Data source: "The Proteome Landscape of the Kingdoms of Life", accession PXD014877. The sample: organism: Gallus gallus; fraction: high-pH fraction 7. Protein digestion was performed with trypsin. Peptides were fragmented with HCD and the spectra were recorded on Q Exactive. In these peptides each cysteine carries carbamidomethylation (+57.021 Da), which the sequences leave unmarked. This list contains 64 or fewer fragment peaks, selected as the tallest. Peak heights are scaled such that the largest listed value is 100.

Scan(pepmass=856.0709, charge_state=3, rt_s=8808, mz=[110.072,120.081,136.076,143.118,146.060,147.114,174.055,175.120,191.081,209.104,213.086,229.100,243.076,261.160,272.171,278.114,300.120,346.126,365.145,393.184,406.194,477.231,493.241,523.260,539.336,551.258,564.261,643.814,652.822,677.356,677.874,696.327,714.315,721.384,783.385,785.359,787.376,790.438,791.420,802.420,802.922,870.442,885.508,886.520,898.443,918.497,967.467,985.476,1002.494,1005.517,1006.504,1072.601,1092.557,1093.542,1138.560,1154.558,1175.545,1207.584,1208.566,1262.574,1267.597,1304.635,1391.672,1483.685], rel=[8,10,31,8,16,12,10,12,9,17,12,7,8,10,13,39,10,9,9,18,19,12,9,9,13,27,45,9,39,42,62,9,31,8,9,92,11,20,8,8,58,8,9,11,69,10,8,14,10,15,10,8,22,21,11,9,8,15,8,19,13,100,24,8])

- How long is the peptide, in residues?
  Residue count: 25.

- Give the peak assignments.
  147.114 y1+ +K; 406.194 y4+ +SGD; 477.231 y5+ +A; 564.261 y6+ +S; 677.356 y7+ +L; 790.438 y8+ +L; 918.497 y9+ +Q; 1005.517 y10+ +S; 1092.557 y11+ +S; 1207.584 y12+ +D; 1304.635 y13+ +P; 652.822 y13++; 1391.672 y14+ +S; 696.327 y14++; 1093.542 y21++; 209.104 b2+ +AH; 191.081 b4++ +DG; 551.258 b6+ +GI; 714.315 b7+ +Y; 785.359 b8+ +A; 393.184 b8++; 898.443 b9+ +I; 985.476 b10+ +S; 493.241 b10++; 1175.545 b11+ +W(kyn); 1262.574 b12+ +S; 643.814 y13-H2O++; 967.467 b10-H2O+; 523.260 a6+; 213.086 int. PD; 278.114 int. SW(kyn); 300.120 int. SPD; 365.145 int. SW(kyn)S; 110.072 Imm-H; 136.076 Imm-Y

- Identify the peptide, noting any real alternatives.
  AHDGGIYAISW(kyn)SPDSSQLLSASGDK - 0.90